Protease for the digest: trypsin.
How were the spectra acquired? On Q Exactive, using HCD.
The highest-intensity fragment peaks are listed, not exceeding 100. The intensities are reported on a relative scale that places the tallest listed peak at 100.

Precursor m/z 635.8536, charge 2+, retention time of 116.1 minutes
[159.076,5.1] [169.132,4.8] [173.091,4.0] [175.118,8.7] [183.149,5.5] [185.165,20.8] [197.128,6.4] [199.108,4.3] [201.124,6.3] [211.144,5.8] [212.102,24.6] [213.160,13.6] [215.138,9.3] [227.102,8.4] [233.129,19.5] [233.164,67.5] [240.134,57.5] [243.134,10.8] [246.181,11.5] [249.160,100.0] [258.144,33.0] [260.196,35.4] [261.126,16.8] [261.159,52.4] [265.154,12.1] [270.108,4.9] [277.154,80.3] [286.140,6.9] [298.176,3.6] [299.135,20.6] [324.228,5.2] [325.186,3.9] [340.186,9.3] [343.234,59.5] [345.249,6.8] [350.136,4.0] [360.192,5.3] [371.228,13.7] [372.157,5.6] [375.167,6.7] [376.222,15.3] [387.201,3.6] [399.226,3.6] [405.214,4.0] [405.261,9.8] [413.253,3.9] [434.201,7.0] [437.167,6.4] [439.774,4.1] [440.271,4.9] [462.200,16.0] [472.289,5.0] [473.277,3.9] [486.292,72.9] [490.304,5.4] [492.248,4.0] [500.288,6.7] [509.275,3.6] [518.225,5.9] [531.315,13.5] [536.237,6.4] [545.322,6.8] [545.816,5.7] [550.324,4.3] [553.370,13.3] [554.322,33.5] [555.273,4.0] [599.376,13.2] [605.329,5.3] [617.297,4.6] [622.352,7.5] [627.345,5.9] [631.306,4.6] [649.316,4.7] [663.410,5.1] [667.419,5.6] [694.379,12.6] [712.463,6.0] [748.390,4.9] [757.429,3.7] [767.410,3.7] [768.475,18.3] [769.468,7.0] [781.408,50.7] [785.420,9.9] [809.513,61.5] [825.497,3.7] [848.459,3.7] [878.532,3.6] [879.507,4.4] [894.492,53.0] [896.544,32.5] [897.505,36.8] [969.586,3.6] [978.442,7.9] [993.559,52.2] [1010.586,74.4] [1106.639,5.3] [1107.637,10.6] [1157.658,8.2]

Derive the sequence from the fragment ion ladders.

The neutral mass calculated from the precursor m/z 635.8536 and charge 2+ is 1269.693 Da.

y series, C-terminal end first, starting from the mass of water plus a proton (19.018):
y2 260.196: +241.178 = a gap (could be K + L/I, in either order)
y4 486.292: +226.096 = a gap (could be E + P, in either order)
y5 599.376: +113.084 = L/I
y6 712.463: +113.087 = L/I
y7 809.513: +97.050 = P
y8 896.544: +87.031 = S
y9 1010.586: +114.042 = N
y10 1107.637: +97.051 = P
From the last y ion to the whole peptide (MH+): 163.06 = Y

From the N-terminus, the b series, with one proton (1.007) as its origin:
b2 261.126: +260.119 = a gap (could be L/I + M(+15.99), or P + Y, in either order)
b3 375.167: +114.041 = N
b4 462.200: +87.033 = S
b? 785.420: +323.220 = a gap that this step does not resolve

These singly charged ions give only part of the sequence: YPNSPLL<gap 226.096><gap 241.178>. Any L could be I.

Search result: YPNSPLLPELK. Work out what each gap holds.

The gap of 226.096 is PE, calculated 226.095.
The gap of 241.178 is LK, calculated 241.179.
Calculated mass 1269.697 Da; observed 1269.693 Da.

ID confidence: high
Peaks accounted for: 233.129 = a2 | 260.196 = y2 | 261.126 = b2 | 298.176 = internal SPL | 299.135 = internal PNS | 324.228 = internal PLL | 340.186 = internal LPE | 371.228 = y3-H2O | 375.167 = b3 | 405.261 = y7 2+ | 434.201 = a4 | 439.774 = y8-H2O 2+ | 462.200 = b4 | 486.292 = y4 | 509.275 = internal PNSPL | 545.322 = y10-H2O 2+ | 545.816 = y10-NH3 2+ | 550.324 = internal PLLPE | 554.322 = y10 2+ | 599.376 = y5 | 622.352 = internal PNSPLL | 627.345 = precursor-NH3 2+ | 663.410 = internal PLLPEL | 712.463 = y6 | 757.429 = a7 | 767.410 = b7-H2O | 785.420 = b7 | 809.513 = y7 | 878.532 = y8-H2O | 879.507 = y8-NH3 | 896.544 = y8 | 993.559 = y9-NH3 | 1010.586 = y9 | 1107.637 = y10
Looks chimeric with: YLVLSYGEVVK (2+), giving 246.181 = y2 | 277.154 = b2 | 345.249 = y3 | 376.222 = b3 | 531.315 = y5 | 694.379 = y6 | 781.408 = y7 | 894.492 = y8 | 1106.639 = y10